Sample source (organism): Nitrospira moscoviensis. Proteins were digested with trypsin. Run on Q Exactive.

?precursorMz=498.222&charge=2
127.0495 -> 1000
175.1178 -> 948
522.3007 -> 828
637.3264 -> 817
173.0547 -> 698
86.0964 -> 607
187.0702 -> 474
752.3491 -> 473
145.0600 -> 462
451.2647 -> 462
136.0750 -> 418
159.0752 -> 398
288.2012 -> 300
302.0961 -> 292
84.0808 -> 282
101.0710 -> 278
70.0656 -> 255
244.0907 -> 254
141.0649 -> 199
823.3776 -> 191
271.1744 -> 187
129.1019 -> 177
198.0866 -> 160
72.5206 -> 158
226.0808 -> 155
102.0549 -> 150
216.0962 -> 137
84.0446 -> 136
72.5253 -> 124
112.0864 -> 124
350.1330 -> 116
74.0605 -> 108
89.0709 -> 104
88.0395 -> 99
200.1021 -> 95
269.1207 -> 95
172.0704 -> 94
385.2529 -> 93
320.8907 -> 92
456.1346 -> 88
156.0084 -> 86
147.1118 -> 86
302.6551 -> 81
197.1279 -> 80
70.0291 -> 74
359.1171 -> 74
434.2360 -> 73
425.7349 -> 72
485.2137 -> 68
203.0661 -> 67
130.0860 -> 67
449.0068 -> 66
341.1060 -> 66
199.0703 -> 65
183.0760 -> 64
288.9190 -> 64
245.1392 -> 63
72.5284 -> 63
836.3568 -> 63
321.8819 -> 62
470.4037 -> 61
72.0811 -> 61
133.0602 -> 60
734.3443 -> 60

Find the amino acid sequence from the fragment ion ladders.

Precursor record: m/z 498.222 | charge 2+ | neutral mass 994.429 Da.

y ions in order from the C-terminus, measured from water plus a proton (19.018):
y1 175.1178: +156.1000 = R
y2 288.2012: +113.0834 = L/I
y3 451.2647: +163.0635 = Y
y4 522.3007: +71.0360 = A
y5 637.3264: +115.0257 = D
y6 752.3491: +115.0227 = D
The whole peptide (MH+) lies 243.09 above the last y ion, matching tentatively D + Q, or E + N, or G + W, order unknown

b ions: N-terminus first, starting mass one proton (1.007):
b2 173.0547: +172.0474 = tentatively D + G, order unknown
b3 244.0907: +71.0360 = A
b4 359.1171: +115.0264 = D

Partial sequence: <172.0474>ADDAYLR. Any L could be I.

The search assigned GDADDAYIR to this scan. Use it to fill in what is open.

- GD: calculated 172.048, observed 172.0474
Whole peptide: calculated 994.436 Da, measured 994.429.

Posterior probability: 99%
Peak labels: 86.0964 immonium L/I; 88.0395 immonium D; 112.0864 immonium R-NH3; 136.0750 immonium Y; 145.0600 a2; 159.0752 internal-DA-CO; 173.0547 b2; 175.1178 y1; 187.0702 internal-DA; 216.0962 a3; 226.0808 b3-H2O; 244.0907 b3; 271.1744 y2-NH3; 288.2012 y2; 302.0961 internal-DAD; 341.1060 b4-H2O; 350.1330 internal-DAY; 359.1171 b4; 434.2360 y3-NH3; 451.2647 y3; 456.1346 b5-H2O; 522.3007 y4; 637.3264 y5; 734.3443 y6-H2O; 752.3491 y6